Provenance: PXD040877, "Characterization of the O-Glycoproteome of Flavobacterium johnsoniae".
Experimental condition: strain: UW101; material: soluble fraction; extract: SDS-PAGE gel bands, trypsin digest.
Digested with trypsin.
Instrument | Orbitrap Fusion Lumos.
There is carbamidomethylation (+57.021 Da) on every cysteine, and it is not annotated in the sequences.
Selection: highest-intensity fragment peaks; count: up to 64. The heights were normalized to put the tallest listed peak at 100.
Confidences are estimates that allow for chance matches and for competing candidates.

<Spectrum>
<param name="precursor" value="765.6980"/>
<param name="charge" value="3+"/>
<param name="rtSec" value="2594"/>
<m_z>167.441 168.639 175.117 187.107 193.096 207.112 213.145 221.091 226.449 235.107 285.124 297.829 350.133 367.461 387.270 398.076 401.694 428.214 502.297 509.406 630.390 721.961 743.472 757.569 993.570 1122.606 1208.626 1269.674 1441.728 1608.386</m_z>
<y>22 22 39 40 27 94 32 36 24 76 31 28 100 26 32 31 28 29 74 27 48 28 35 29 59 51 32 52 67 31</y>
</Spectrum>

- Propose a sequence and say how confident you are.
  {"YADVGYNAGDFESYLKDVLR": "confident, 99%"}

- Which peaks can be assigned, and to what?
  y1 175.117
internal GY-CO 193.096
a2 207.112
internal GY 221.091
b2 235.107
b3 350.133
y3 387.270
y4 502.297
y5 630.390
y6 743.472
y8 993.570
y9 1122.606
y10 1269.674
y12 1441.728